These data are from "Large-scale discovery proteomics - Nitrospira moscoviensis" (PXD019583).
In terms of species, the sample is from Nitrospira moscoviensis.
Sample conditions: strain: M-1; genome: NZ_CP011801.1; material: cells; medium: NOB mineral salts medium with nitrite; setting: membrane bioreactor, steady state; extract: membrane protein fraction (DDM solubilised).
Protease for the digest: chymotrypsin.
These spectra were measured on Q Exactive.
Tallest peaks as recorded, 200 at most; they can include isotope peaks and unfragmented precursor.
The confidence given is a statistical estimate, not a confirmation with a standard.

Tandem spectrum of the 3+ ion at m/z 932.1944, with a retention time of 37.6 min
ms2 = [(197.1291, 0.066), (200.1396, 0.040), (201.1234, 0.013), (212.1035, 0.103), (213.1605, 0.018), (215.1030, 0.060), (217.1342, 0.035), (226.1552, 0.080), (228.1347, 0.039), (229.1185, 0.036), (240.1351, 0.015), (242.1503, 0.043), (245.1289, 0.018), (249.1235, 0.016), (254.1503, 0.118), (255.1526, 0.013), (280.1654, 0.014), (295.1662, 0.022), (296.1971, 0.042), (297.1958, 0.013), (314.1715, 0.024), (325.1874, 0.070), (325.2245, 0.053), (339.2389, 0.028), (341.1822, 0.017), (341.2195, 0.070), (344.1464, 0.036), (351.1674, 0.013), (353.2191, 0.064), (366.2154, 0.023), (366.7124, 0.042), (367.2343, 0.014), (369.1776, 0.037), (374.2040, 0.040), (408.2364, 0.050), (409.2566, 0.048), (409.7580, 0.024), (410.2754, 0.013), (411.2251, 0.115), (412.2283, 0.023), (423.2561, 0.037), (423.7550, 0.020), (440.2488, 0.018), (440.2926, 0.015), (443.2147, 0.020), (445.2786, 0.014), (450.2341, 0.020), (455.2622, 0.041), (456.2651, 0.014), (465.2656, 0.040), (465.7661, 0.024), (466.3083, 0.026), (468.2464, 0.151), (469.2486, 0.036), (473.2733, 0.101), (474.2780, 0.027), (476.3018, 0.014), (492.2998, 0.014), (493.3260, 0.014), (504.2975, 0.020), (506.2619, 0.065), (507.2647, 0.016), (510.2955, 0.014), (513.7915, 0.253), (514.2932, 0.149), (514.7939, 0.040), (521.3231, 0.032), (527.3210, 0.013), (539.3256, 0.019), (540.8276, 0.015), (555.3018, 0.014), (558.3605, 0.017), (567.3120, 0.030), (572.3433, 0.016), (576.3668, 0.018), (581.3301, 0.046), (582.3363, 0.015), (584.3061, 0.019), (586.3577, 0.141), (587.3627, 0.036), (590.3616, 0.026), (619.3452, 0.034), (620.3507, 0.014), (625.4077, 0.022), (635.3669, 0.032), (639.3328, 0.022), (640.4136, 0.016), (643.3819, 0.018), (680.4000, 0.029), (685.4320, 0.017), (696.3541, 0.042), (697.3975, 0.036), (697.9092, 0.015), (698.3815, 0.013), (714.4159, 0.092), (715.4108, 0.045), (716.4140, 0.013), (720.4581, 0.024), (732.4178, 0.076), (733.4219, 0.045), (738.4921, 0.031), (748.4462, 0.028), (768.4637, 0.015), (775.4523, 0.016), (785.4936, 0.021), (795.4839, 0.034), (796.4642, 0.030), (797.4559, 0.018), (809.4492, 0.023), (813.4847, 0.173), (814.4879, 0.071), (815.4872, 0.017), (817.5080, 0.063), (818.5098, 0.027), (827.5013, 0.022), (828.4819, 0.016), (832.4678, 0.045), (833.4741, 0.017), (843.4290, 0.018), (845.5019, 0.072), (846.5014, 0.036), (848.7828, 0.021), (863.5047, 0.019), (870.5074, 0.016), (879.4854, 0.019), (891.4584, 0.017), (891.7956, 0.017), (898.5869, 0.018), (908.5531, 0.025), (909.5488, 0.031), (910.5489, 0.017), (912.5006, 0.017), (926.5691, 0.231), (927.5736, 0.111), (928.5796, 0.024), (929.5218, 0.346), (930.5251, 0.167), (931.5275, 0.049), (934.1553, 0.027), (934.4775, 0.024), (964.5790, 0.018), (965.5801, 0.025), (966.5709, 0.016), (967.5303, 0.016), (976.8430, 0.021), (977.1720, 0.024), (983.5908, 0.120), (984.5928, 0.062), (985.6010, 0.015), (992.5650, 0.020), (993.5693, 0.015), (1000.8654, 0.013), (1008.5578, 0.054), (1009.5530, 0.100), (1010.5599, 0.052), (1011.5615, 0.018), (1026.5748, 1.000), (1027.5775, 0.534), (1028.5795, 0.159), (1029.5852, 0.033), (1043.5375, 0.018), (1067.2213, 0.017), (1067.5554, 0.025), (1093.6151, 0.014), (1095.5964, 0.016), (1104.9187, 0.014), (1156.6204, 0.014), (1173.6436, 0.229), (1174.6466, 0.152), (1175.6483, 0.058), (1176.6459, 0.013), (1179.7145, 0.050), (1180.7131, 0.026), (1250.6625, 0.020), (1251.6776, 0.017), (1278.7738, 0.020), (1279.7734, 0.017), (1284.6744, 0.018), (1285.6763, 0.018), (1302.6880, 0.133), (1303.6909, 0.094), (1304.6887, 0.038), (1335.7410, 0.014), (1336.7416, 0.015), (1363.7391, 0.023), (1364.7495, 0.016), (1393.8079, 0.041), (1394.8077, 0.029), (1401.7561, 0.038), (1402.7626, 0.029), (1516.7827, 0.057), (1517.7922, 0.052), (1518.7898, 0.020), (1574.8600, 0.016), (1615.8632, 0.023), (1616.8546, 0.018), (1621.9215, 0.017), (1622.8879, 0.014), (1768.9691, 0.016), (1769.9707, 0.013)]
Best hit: STGKVIQVIGPVVDVEFPPGRLPNIY (very strong)
Calculated mass: 2793.5429 Da
Mass error: +6.6 ppm
Explained intensity: 74%
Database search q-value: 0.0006
Precursor neutral mass: 2793.561 Da
What each peak is: 295.1662 y2, 506.2619 y4, 619.3452 y5, 775.4523 y6, 832.4678 y7, 929.5218 y8, 465.2656 y8(2+), 1026.5748 y9, 513.7915 y9(2+), 1173.6436 y10, 1302.6880 y11, 1401.7561 y12, 1516.7827 y13, 1615.8632 y14, 374.2040 b4, 473.2733 b5, 586.3577 b6, 714.4159 b7, 813.4847 b8, 926.5691 b9, 983.5908 b10, 492.2998 b10(2+), 540.8276 b11(2+), 1179.7145 b12, 590.3616 b12(2+), 1278.7738 b13, 1393.8079 b14, 1621.9215 b16, 912.5006 y8-NH3, 1009.5530 y9-NH3, 1156.6204 y10-NH3, 1284.6744 y11-H2O, 455.2622 b5-H2O, 228.1347 b5-H2O(2+), 796.4642 b8-NH3, 908.5531 b9-H2O, 909.5488 b9-NH3, 965.5801 b10-H2O, 966.5709 b10-NH3, 445.2786 a5, 558.3605 a6, 785.4936 a8, 197.1291 internal PV, 201.1234 internal VE-CO, 212.1035 internal PN, 213.1605 internal VI, 215.1030 internal VD, 217.1342 internal FP-CO, 229.1185 internal VE, 242.1503 internal IQ, 245.1289 internal FP, 254.1503 internal GPV, 296.1971 internal PVV, 314.1715 internal VVD, 325.1874 internal LPN, 341.2195 internal VIQ, 344.1464 internal DVE, 353.2191 internal GPVV, 367.2343 internal VIGP, 408.2364 internal PPGR, 411.2251 internal PVVD, 443.2147 internal VDVE, 510.2955 internal PVVDV, 521.3231 internal PPGRL, 635.3669 internal PGRLPN, 639.3328 internal PVVDVE, 255.1526 internal GPV iso1, 412.2283 internal PVVD iso1, 456.2651 b5-H2O iso1, 465.7661 y8(2+) iso1, 474.2780 b5 iso1, 507.2647 y4 iso1, 514.2932 y9(2+) iso1, 514.7939 y9(2+) iso2, 587.3627 b6 iso1, 620.3507 y5 iso1, 814.4879 b8 iso1, 815.4872 b8 iso2, 833.4741 y7 iso1, 910.5489 b9-NH3 iso1, 927.5736 b9 iso1, 928.5796 b9 iso2, 930.5251 y8 iso1, 931.5275 y8 iso2, 984.5928 b10 iso1, 985.6010 b10 iso2, 1010.5599 y9-NH3 iso1, 1011.5615 y9-NH3 iso2, 1027.5775 y9 iso1, 1028.5795 y9 iso2, 1029.5852 y9 iso3, 1174.6466 y10 iso1, 1175.6483 y10 iso2, 1176.6459 y10 iso3, 1180.7131 b12 iso1, 1279.7734 b13 iso1, 1285.6763 y11-H2O iso1, 1303.6909 y11 iso1, 1304.6887 y11 iso2, 1394.8077 b14 iso1, 1402.7626 y12 iso1, 1517.7922 y13 iso1, 1518.7898 y13 iso2, 1616.8546 y14 iso1